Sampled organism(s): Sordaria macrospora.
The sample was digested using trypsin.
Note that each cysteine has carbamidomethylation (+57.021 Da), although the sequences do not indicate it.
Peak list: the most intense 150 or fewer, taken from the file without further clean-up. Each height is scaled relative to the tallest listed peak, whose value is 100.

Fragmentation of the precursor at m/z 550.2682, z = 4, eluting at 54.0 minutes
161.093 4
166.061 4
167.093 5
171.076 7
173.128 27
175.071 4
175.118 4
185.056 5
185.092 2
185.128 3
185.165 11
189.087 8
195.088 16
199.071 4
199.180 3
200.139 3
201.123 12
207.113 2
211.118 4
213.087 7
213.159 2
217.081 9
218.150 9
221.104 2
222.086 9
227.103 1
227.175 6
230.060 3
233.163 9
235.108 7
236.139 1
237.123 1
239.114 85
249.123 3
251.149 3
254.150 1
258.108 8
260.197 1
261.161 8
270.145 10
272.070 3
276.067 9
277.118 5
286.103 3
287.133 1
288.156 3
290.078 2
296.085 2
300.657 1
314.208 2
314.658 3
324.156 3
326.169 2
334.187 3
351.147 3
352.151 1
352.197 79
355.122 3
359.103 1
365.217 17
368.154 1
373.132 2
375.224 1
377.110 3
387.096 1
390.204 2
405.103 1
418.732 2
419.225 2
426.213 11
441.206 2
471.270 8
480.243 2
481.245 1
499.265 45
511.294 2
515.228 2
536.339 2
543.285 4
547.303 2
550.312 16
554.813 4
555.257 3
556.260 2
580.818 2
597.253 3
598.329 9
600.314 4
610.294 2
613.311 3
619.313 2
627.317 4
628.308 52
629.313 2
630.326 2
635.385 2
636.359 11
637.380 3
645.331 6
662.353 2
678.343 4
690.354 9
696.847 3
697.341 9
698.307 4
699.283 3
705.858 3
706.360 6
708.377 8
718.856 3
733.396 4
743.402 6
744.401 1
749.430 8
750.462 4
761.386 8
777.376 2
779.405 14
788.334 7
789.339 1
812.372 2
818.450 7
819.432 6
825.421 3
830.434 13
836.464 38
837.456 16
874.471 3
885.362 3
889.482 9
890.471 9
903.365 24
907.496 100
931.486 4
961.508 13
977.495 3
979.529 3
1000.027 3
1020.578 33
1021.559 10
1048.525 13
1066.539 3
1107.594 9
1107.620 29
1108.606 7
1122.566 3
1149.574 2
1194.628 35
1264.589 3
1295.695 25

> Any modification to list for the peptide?
None to report.

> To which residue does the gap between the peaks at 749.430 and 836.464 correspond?
The residue matching the gap of 87.034 is serine (S), residue mass 87.032.

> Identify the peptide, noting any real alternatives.
THIFECDTSSLASIRDFAK
Assignment confidence: 99%

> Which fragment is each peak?
y2 +AK = 218.150, y3 +F = 365.217, y4 +D = 480.243, y6 +IR = 749.430, y6++ = 375.224, y7 +S = 836.464, y7++ = 418.732, y8 +A = 907.496, y9 +L = 1020.578, y10 +S = 1107.620, y12 +TS = 1295.695, y13++ +D = 705.858, b2 +TH = 239.114, b3 +I = 352.197, b4 +F = 499.265, b5 +E = 628.308, b5++ = 314.658, b6 +C = 788.334, b7 +D = 903.365, y2-H2O = 200.139, y2-NH3 = 201.123, y5-NH3 = 619.313, y7-H2O = 818.450, y7-NH3 = 819.432, y8-H2O = 889.482, y8-NH3 = 890.471, y14-NH3++ = 777.376, b2-H2O = 221.104, b3-H2O = 334.187, b5-H2O = 610.294, b7-H2O = 885.362, a2 = 211.118, a4 = 471.270, a5 = 600.314, int. TS-CO = 161.093, int. TS-H2O = 171.076, int. SS = 175.071, int. LA = 185.128, int. TS = 189.087, int. DT-H2O = 199.071, int. DT = 217.081, int. IF-CO = 233.163, int. FE-CO = 249.123, int. HI = 251.149, int. IF = 261.161, int. SSL-H2O = 270.145, int. EC-H2O = 272.070, int. CD = 276.067, int. FE = 277.118, int. SSL = 288.156, int. EC = 290.078, int. CDT-H2O = 359.103, int. CDT = 377.110, int. IFE = 390.204, y4 13C = 481.245, b5 13C = 629.313, b6 13C = 789.339

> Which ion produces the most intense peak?
Ion: y8. m/z: 907.496. Corresponds to the last 8 residues (ASIRDFAK), charge 1+.